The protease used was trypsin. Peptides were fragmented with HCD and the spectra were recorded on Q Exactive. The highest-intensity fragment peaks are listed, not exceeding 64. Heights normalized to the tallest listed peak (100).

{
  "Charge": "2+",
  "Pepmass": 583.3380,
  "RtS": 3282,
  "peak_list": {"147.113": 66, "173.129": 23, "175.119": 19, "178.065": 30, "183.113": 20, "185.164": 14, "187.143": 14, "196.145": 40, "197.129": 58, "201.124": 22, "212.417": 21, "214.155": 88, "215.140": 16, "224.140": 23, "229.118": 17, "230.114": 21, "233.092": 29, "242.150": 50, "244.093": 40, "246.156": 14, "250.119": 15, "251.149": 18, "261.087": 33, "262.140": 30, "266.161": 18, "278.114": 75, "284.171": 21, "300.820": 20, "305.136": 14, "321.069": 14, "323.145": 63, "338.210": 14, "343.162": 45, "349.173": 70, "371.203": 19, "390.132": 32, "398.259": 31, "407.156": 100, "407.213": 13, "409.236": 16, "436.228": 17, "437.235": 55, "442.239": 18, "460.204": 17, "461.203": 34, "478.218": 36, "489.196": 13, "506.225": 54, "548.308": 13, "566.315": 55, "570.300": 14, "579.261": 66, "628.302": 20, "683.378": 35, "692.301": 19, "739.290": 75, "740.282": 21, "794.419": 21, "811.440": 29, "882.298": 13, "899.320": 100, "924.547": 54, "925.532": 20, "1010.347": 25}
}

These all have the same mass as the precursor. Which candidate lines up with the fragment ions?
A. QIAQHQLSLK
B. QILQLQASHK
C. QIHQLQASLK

QILQLQASHK, candidate B.

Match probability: 0.99
Assignments: y1 (147.113), a2 (214.155), b2-H2O (224.140), b2 (242.150), y2-H2O (266.161), y2 (284.171), b3-NH3 (338.210), y3 (371.203), y4 (442.239), y5 (570.300), y6 (683.378), y7-NH3 (794.419), y7 (811.440)
Looks chimeric with: YNEVLTQC(+57.02)C(+57.02)TESDK/3 at m/z 582.91, with y2 (262.140), b2 (278.114), y3 (349.173), b3 (407.156), b4 (506.225), y5 (579.261), y6 (739.290), y7 (899.320)